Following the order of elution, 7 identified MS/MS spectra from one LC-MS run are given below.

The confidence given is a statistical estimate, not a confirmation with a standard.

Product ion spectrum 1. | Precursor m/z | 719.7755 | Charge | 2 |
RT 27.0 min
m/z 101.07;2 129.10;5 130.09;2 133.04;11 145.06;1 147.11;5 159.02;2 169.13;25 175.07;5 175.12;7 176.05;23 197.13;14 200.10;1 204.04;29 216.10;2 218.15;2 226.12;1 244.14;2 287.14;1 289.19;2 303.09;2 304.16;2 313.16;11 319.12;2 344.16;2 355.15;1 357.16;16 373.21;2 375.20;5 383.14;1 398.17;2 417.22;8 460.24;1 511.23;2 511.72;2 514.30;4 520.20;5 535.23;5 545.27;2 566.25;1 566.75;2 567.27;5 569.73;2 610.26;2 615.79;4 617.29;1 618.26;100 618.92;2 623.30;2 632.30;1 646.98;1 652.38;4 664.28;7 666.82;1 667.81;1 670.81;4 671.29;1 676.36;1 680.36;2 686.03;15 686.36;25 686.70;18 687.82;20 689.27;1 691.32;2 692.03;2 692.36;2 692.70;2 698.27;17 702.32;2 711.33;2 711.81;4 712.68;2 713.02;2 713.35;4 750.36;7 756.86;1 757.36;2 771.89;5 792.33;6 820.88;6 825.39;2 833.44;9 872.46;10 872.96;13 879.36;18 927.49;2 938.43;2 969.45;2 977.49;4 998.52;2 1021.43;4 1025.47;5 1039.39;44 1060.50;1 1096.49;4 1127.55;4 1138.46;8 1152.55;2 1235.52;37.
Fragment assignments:
m/z 175.12: y1
m/z 304.16: y2
m/z 375.20: y3
m/z 535.23: y4
m/z 664.28: y5
m/z 792.33: y6
m/z 879.36: y7
m/z 1039.39: y8
m/z 520.20: y8^2
m/z 1138.46: y9
m/z 569.73: y9^2
m/z 1235.52: y10
m/z 618.26: y10^2
m/z 204.04: b1
m/z 176.05: a1
m/z 169.13: internal-PV-CO
m/z 197.13: internal-PV
m/z 216.10: internal-SQ
m/z 357.16: internal-PVC(+57.02)
m/z 101.07: imm. Q
m/z 133.04: imm. C(cam)
Proposed sequence: (+43.01)-C(+57.02)PVC(+57.02)SQEC(+57.02)AER
Posterior probability: 90%

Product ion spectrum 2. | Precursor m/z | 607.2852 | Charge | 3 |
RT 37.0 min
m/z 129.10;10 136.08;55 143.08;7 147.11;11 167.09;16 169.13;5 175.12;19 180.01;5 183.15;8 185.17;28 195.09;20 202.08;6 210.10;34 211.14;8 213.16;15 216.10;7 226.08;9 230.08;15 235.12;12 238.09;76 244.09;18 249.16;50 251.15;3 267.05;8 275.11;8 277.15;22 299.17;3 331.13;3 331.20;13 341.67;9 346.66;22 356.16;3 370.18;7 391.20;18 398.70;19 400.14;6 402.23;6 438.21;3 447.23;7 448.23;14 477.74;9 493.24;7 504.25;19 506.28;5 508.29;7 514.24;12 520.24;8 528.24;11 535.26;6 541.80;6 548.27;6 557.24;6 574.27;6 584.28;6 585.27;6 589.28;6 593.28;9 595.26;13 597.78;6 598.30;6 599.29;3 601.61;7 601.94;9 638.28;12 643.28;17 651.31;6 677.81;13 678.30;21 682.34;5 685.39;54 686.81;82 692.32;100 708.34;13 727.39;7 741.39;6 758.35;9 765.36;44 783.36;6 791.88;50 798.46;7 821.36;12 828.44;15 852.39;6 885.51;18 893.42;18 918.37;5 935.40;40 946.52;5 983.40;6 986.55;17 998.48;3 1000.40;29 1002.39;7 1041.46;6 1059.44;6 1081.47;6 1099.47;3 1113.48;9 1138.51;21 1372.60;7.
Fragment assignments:
m/z 175.12: y1
m/z 447.23: y4
m/z 504.25: y5
m/z 651.31: y6
m/z 708.34: y7
m/z 765.36: y8
m/z 893.42: y9
m/z 1081.47: y11
m/z 1138.51: y12
m/z 638.28: y13^2
m/z 1372.60: y14
m/z 686.81: y14^2
m/z 791.88: y16^2
m/z 238.09: b2
m/z 448.23: b4
m/z 682.34: b6
m/z 341.67: b6^2
m/z 370.18: b7^2
m/z 398.70: b8^2
m/z 528.24: b10^2
m/z 585.27: b12^2
m/z 438.21: y9-H2O^2
m/z 677.81: y14-H2O^2
m/z 783.36: y16-NH3^2
m/z 678.30: b14-H2O^2
m/z 210.10: a2
m/z 601.61: prec-NH3^3
m/z 601.94: prec-NH3^3 iso1
Proposed sequence: (+43.01)-GHPIPHGGMQGGFGGQSR
Posterior probability: 99%

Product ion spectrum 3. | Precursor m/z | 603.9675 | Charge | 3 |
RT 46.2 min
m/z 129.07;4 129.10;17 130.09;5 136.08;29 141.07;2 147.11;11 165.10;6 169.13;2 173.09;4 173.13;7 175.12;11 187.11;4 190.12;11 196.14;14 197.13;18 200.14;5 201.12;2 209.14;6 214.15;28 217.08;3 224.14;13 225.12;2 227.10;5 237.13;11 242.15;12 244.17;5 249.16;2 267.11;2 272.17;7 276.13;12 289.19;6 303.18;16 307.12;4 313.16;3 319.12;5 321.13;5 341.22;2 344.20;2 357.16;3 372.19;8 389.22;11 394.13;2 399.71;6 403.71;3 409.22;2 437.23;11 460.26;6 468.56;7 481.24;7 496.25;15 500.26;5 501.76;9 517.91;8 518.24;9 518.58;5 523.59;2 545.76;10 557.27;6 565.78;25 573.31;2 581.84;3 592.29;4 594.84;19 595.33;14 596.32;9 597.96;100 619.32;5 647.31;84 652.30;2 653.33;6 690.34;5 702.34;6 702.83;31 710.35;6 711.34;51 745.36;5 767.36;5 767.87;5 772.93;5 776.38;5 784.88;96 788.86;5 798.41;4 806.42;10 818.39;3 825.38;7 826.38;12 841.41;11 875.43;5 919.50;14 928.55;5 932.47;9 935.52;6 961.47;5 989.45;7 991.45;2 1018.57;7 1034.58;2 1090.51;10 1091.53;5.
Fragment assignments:
m/z 175.12: y1
m/z 303.18: y2
m/z 437.23: y7^2
m/z 501.76: y8^2
m/z 565.78: y9^2
m/z 647.31: y10^2
m/z 711.34: y11^2
m/z 784.88: y12^2
m/z 841.41: y13^2
m/z 242.15: b2
m/z 389.22: b3
m/z 818.39: b13^2
m/z 399.71: y6-H2O^2
m/z 557.27: y9-NH3^2
m/z 702.34: y11-H2O^2
m/z 702.83: y11-NH3^2
m/z 224.14: b2-H2O
m/z 225.12: b2-NH3
m/z 372.19: b3-NH3
m/z 500.26: b4-NH3
m/z 745.36: b12-H2O^2
m/z 214.15: a2
m/z 597.96: prec-H2O^3
m/z 276.13: internal-FQ
m/z 136.08: imm. Y
Proposed sequence: QLFQYQEGVREEQR
Posterior probability: 99%

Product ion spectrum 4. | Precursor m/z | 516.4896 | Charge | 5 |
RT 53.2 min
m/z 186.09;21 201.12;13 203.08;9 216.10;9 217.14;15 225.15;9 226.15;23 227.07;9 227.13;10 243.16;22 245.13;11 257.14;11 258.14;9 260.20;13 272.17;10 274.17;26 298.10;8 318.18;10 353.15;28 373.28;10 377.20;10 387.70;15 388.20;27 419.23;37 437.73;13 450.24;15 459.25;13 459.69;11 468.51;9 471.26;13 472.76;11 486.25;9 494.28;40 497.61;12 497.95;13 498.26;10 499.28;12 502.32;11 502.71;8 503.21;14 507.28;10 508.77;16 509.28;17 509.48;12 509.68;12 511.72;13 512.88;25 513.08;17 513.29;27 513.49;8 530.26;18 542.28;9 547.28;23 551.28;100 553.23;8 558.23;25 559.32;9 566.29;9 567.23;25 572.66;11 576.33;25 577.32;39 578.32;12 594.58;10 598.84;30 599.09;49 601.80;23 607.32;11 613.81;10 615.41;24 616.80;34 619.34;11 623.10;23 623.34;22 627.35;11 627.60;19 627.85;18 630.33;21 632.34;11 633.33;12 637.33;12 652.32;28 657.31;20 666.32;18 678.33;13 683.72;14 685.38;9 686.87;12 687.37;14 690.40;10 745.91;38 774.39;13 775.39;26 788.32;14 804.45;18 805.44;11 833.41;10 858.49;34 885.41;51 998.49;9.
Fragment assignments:
m/z 377.20: y3
m/z 577.32: y5
m/z 690.40: y6
m/z 804.45: y7
m/z 471.26: y8^2
m/z 576.33: y10^2
m/z 745.91: y13^2
m/z 497.61: y13^3
m/z 858.49: y15^2
m/z 572.66: y15^3
m/z 683.72: y18^3
m/z 186.09: b2
m/z 258.14: y2-H2O
m/z 632.34: y11-NH3^2
m/z 512.88: prec-NH3^5
m/z 497.95: y13^3 iso1
m/z 513.08: prec-NH3^5 iso1
m/z 513.29: prec-NH3^5 iso2
m/z 513.49: prec-NH3^5 iso3
Proposed sequence: ANTNKPHVPKPIEPLHNLSLTEK picked at isotope +1
Posterior probability: 90%

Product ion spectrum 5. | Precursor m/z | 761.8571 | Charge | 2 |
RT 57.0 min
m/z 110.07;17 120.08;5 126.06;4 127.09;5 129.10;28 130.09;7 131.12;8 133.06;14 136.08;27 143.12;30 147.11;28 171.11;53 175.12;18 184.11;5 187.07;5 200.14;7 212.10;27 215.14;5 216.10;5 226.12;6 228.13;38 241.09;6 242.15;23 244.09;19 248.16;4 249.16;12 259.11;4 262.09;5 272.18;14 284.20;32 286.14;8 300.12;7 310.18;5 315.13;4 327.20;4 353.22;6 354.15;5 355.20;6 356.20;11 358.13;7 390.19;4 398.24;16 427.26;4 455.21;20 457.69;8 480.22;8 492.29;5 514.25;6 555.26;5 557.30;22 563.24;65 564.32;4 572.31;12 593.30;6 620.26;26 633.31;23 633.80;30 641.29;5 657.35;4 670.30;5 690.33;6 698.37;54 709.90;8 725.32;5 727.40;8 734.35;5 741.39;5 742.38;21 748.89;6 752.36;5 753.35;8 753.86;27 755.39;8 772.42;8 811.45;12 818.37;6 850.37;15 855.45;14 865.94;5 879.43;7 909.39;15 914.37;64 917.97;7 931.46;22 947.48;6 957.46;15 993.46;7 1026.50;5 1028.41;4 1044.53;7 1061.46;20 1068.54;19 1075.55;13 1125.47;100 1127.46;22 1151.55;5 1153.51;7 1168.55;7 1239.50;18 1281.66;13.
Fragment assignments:
m/z 147.11: y1
m/z 248.16: y2
m/z 555.26: y4
m/z 670.30: y5
m/z 914.37: y7
m/z 457.69: y7^2
m/z 1028.41: y8
m/z 1125.47: y9
m/z 563.24: y9^2
m/z 1239.50: y10
m/z 620.26: y10^2
m/z 171.11: b2
m/z 284.20: b3
m/z 398.24: b4
m/z 129.10: y1-H2O
m/z 130.09: y1-NH3
m/z 850.37: y7-CH4SO
m/z 143.12: a2
m/z 753.35: prec-NH3^2
m/z 327.20: internal-VLN
m/z 120.08: imm. F
Proposed sequence: AVLNPNPM(+15.99)DFC(+57.02)TK
Posterior probability: 99%
Probably co-isolated: DLNHLLQQESGNR, 2+, precursor 762.38. Ions: y1 175.12, b4 480.22, b5 593.30, y7 818.37, y8 931.46

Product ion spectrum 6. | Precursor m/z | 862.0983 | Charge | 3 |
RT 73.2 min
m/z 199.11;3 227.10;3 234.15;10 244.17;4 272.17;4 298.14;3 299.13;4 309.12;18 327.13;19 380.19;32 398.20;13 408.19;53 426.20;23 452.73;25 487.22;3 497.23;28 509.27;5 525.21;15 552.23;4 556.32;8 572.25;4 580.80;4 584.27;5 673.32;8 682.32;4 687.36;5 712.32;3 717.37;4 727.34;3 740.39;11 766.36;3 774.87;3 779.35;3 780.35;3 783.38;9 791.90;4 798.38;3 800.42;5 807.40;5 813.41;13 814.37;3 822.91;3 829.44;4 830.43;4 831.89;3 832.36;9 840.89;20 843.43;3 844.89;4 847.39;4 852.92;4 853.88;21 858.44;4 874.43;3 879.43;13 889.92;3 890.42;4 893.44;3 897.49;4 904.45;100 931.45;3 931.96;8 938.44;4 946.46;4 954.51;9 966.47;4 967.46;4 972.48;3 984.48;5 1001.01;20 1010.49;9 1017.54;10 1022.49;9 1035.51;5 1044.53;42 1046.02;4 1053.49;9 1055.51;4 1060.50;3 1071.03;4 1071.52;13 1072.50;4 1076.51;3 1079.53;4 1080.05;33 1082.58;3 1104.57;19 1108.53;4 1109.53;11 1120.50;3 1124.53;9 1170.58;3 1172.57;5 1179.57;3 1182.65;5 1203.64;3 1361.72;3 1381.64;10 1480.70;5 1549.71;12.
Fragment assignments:
m/z 234.15: y2
m/z 807.40: y8
m/z 904.45: y9
m/z 452.73: y9^2
m/z 1017.54: y10
m/z 509.27: y10^2
m/z 1104.57: y11
m/z 1203.64: y12
m/z 1361.72: y14
m/z 800.42: y16^2
m/z 1001.01: y21^2
m/z 1044.53: y22^2
m/z 1080.05: y23^2
m/z 327.13: b4
m/z 426.20: b5
m/z 497.23: b6
m/z 584.27: b7
m/z 1381.64: b16
m/z 1480.70: b17
m/z 1055.51: b23^2
m/z 791.90: y16-NH3^2
m/z 1035.51: y22-H2O^2
m/z 1071.03: y23-H2O^2
m/z 1071.52: y23-NH3^2
m/z 309.12: b4-H2O
m/z 408.19: b5-H2O
m/z 967.46: b12-H2O
m/z 682.32: b16-H2O^2
m/z 1549.71: b18-H2O
m/z 299.13: a4
m/z 398.20: a5
m/z 572.25: internal-PSMNAA
Proposed sequence: (-17.03)-QGASVASGSGTVHTSAVSLPSMNAAVSK
Posterior probability: 90%

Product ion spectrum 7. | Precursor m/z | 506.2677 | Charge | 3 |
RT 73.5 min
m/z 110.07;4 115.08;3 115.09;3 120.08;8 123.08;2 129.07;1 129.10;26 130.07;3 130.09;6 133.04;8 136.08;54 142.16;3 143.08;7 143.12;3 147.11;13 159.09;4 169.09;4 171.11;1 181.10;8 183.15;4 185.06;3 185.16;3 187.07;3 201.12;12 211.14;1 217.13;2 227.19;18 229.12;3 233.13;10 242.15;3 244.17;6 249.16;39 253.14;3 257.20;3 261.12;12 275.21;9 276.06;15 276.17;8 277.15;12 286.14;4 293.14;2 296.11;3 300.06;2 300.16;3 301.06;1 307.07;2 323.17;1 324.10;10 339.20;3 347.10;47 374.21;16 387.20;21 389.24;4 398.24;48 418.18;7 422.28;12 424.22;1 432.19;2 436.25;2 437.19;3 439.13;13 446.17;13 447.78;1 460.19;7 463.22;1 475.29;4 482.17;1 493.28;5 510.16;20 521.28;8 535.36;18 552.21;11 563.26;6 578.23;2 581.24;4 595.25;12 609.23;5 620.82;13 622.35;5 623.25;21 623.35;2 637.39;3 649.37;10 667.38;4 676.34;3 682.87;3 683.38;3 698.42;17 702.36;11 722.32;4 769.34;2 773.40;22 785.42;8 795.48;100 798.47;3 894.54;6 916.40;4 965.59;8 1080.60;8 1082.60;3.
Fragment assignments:
m/z 147.11: y1
m/z 275.21: y2
m/z 422.28: y3
m/z 535.36: y4
m/z 698.42: y5
m/z 795.48: y6
m/z 398.24: y6^2
m/z 894.54: y7
m/z 447.78: y7^2
m/z 965.59: y8
m/z 1080.60: y9
m/z 620.82: y10^2
m/z 702.36: y11^2
m/z 277.15: b2
m/z 437.19: b3
m/z 552.21: b4
m/z 623.25: b5
m/z 722.32: b6
m/z 129.10: y1-H2O
m/z 130.09: y1-NH3
m/z 257.20: y2-H2O
m/z 249.16: a2
m/z 595.25: a5
m/z 143.12: internal-AV-CO
m/z 171.11: internal-AV
m/z 187.07: internal-DA
m/z 233.13: internal-PY-CO
m/z 261.12: internal-PY
m/z 276.06: internal-C(+57.02)D
m/z 276.17: internal-FK
m/z 286.14: internal-DAV
m/z 296.11: internal-YC(+57.02)-CO
m/z 324.10: internal-YC(+57.02)
m/z 347.10: internal-C(+57.02)DA
m/z 374.21: internal-PYL
m/z 424.22: internal-YLF
m/z 439.13: internal-YC(+57.02)D
m/z 446.17: internal-C(+57.02)DAV
m/z 510.16: internal-YC(+57.02)DA
m/z 521.28: internal-PYLF
m/z 649.37: internal-PYLFK
m/z 120.08: imm. F
m/z 133.04: imm. C(cam)
m/z 136.08: imm. Y
Proposed sequence: IYC(+57.02)DAVPYLFKK
Posterior probability: 99%

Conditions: The sample analysed here came from Homo sapiens. Conditions of this sample: strain: U2OS; treatment: hydroxyurea; time: 2 h; extract: His10-SUMO-2 conjugate purification (denaturing). enzyme=trypsin. The technique used to fragment the peptides was HCD.